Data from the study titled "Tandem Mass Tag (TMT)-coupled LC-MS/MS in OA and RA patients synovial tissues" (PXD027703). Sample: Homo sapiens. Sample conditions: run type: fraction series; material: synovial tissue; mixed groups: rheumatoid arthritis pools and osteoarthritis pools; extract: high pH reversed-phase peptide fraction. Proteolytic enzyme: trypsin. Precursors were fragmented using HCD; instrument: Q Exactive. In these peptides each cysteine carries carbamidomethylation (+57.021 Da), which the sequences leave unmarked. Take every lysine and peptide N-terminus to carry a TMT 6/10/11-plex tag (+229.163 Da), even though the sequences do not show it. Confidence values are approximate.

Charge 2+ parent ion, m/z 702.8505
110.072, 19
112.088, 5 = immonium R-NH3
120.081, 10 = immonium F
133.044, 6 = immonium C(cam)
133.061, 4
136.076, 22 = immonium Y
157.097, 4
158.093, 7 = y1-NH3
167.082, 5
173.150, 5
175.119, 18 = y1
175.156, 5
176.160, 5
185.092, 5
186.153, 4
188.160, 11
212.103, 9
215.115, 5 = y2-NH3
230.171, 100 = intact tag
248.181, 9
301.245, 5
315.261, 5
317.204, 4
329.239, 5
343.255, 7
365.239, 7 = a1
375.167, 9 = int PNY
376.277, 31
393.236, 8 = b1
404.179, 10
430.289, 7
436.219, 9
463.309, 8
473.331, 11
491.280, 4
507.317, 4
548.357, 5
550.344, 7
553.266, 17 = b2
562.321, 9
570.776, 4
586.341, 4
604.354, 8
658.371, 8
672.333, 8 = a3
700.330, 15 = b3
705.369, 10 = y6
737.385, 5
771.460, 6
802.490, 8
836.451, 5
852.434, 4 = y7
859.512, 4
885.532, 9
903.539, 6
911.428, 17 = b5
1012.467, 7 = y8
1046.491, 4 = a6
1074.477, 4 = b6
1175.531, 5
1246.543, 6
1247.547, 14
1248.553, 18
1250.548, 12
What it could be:
1) YCFPNYVGR [almost certain, 99%]
Chemical formula: C62[13C]4H94N15[15N]O16S | Monoisotopic mass: 1403.6859 Da | Bonds covered: 6 of 8 | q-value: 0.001 | Order not shown by the fragments: P4-N5, V7-G8